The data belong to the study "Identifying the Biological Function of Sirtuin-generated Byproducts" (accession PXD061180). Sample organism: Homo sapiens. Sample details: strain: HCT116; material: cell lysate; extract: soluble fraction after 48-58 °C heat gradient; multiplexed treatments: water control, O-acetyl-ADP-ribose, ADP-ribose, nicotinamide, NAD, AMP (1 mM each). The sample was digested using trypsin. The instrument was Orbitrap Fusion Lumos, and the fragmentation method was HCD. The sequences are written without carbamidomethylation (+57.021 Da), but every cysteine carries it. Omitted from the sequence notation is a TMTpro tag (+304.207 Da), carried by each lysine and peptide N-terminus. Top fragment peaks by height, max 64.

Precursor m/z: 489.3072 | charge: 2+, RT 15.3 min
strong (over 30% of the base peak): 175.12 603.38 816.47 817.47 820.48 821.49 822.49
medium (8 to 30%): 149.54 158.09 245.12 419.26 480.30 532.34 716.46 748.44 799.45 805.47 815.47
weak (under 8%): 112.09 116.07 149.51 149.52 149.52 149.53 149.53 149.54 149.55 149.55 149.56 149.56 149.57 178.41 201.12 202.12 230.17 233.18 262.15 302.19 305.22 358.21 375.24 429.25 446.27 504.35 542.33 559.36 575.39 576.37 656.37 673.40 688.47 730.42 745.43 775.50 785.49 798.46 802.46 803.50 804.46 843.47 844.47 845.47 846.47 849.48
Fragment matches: {"112.09": "immonium R-NH3", "158.09": "y1-NH3", "175.12": "y1", "245.12": "y2-NH3", "262.15": "y2", "305.22": "tag ion", "358.21": "y3-NH3", "375.24": "y3", "480.30": "prec-H2O²⁺", "575.39": "a4", "603.38": "b4", "688.47": "a5", "716.46": "b5", "775.50": "a6", "785.49": "b6-H2O", "803.50": "b6"}
Sequence: AAGVLSR (0.70)
Measured neutral mass: 976.600 Da